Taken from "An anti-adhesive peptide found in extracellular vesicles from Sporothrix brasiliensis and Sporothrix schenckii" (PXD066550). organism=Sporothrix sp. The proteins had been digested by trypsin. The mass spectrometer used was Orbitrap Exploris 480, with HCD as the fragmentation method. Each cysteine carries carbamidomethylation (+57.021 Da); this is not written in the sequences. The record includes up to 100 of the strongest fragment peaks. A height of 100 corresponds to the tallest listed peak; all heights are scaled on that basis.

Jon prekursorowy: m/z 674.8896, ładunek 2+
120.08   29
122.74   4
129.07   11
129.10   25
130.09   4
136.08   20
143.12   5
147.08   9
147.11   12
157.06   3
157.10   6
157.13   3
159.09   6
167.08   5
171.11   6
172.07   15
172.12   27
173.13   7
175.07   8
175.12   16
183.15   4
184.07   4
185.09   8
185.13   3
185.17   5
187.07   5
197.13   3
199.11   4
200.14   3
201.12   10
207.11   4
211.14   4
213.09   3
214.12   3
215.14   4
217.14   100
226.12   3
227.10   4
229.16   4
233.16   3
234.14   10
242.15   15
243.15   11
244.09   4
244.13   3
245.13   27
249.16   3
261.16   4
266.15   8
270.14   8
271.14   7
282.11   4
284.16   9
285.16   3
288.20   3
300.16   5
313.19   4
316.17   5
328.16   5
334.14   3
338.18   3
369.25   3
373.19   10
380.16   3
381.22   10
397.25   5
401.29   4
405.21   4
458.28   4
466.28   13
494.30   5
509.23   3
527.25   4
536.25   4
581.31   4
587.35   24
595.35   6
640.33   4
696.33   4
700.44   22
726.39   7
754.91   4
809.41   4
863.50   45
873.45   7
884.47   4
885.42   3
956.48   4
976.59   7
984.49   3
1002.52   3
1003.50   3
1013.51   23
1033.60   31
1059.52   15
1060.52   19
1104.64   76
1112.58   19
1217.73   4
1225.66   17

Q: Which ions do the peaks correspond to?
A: 217.14 (a2), 1104.64 (y10), 863.50 (y7), 1033.60 (y9), 245.13 (b2), 587.35 (y5), 700.44 (y6), 136.08 (Y immonium), 175.12 (y1), 242.15 (internal IAG), 129.07 (internal AG), 373.19 (b4), 976.59 (y8), 171.11 (internal GL), 300.16 (internal LGE), 316.17 (b3), 143.12 (internal GL-CO), 187.07 (internal GE), 401.29 (y3), 405.21 (internal AGLY), 1217.73 (y11), 185.13 (internal IA), 157.13 (internal IA-CO), 288.20 (y2)

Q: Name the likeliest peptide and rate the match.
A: MIAGLYLGELLR (prob. 99%)
Probable second peptide in the scan: SSIGEFMTLFSK [z=2] - 147.11 (y1), 175.07 (b2), 234.14 (y2), 595.35 (y5), 726.39 (y6), 873.45 (y7), 1059.52 (y9)